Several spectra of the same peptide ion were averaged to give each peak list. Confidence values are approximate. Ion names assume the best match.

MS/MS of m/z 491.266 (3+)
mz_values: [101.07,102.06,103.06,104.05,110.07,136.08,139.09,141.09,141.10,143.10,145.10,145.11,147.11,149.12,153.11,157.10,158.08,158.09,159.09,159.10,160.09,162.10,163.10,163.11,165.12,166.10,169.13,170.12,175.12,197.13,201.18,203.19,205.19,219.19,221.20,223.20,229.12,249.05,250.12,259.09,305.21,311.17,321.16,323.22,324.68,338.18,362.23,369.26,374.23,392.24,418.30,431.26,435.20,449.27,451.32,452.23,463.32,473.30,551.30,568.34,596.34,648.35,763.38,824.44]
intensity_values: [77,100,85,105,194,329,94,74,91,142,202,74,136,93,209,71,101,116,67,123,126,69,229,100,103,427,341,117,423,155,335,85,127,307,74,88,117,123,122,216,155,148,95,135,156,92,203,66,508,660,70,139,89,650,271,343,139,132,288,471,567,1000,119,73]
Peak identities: y1 +R 175.12, y2 +Y 338.18, y3 +N 452.23, y4 +V 551.30, y5 +P 648.35, y5 2+ 324.68, y6 +D 763.38, b1 +[iTRAQ8plex]-S 392.24, b2 +G 449.27, b3 +F 596.34, b5 +LD 824.44, y1-NH3 158.09, y2-NH3 321.16, y3-NH3 435.20, b2-H2O 431.26, a3 568.34, PV-CO internal 169.13, PV internal 197.13, LD internal 229.12, PVN internal 311.17, immonium Y 136.08, whole tag 305.21
Suggested sequence: [iTRAQ8plex]-SGFLDPVNYR [high, 99%]
Formula: C60[13C]7H102N17[15N]O19
Monoisotopic mass: 1470.7774 Da
Share of listed intensity explained: 51%

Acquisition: The sample was sourced from Escherichia coli. How were the ions fragmented? By HCD.